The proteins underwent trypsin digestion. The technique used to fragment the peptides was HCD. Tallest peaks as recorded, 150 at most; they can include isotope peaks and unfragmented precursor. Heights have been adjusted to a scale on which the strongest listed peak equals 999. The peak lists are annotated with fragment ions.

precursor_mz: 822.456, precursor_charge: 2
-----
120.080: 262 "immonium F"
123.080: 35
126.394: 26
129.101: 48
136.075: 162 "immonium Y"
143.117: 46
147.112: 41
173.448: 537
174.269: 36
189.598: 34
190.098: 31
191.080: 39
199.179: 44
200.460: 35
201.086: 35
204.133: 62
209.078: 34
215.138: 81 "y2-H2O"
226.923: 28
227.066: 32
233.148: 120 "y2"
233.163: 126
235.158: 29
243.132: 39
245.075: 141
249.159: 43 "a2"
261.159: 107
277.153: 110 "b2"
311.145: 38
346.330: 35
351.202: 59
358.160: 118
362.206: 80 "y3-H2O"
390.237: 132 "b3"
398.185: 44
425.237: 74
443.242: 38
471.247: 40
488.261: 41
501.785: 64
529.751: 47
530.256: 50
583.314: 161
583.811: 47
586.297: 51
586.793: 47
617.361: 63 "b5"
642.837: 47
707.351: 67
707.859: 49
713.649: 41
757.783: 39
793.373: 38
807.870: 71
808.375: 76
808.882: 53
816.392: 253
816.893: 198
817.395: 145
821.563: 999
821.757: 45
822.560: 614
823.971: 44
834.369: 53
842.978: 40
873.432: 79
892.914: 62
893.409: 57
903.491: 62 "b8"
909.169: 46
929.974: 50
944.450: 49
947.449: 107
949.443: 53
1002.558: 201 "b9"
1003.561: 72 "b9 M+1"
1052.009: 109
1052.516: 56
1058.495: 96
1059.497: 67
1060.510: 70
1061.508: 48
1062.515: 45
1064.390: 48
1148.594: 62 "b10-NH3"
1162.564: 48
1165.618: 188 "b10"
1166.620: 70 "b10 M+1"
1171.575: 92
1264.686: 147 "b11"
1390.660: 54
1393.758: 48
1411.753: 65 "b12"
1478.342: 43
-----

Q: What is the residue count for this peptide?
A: The peptide has 14 residues.

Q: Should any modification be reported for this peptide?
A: No reportable modification.

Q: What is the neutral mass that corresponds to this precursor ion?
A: That works out to 1642.897 Da: (m/z − 1.00728) × 2.

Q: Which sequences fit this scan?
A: LYLVQGTQVYVFLT (confidence 99%)

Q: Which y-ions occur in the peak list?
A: y2.

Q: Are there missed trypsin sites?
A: No missed cleavages.

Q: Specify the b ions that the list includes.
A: b2, b3, b5, b8, b9, b10, b11 and b12.

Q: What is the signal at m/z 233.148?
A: The ion y2 gives the peak at m/z 233.148; it corresponds to the last 2 residues (LT), charge 1+.